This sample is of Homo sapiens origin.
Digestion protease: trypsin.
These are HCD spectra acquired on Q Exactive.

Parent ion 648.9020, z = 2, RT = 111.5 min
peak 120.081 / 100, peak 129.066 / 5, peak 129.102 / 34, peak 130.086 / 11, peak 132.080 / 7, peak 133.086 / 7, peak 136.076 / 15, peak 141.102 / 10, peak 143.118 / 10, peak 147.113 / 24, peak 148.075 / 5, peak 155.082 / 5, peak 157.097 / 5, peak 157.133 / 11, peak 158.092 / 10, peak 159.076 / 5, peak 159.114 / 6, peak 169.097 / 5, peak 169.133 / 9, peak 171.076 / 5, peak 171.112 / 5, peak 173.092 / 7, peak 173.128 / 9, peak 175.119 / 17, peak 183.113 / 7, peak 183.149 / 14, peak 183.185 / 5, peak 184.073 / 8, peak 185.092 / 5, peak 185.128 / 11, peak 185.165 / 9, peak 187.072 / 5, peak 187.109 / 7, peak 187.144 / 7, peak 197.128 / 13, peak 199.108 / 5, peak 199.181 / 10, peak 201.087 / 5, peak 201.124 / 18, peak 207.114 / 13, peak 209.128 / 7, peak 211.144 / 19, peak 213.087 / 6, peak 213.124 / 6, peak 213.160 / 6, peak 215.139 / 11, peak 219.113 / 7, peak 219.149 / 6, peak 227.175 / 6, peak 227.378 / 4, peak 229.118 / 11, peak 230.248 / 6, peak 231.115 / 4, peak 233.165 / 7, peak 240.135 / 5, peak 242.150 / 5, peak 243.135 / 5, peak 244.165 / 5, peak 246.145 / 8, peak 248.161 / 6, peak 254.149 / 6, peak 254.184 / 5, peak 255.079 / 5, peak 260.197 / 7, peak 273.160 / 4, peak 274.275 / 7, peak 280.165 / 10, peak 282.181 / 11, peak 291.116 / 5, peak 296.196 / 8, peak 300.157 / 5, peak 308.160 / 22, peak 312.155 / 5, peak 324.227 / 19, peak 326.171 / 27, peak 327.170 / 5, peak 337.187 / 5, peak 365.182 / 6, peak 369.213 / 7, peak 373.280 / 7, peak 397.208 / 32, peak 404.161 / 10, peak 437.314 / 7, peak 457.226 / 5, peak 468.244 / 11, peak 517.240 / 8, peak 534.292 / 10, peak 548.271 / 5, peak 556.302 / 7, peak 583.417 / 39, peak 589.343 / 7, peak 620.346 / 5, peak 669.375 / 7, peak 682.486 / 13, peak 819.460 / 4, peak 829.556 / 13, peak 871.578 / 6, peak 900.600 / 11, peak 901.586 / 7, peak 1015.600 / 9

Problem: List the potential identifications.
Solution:
- [-17.0265]-QTLAAFVPLLLK (very strong)

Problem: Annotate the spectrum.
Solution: imm F 120.08, y1-H2O 129.10, y1-NH3 130.09, y1 147.11, a2 185.09, b2 213.09, y2 260.20, b3-H2O 308.16, int(PLL) 324.23, b3 326.17, b3 iso1 327.17, a4 369.21, y3 373.28, b4 397.21, int(PLLL) 437.31, b5 468.24, y5 583.42, y6 682.49, y7 829.56, y8 900.60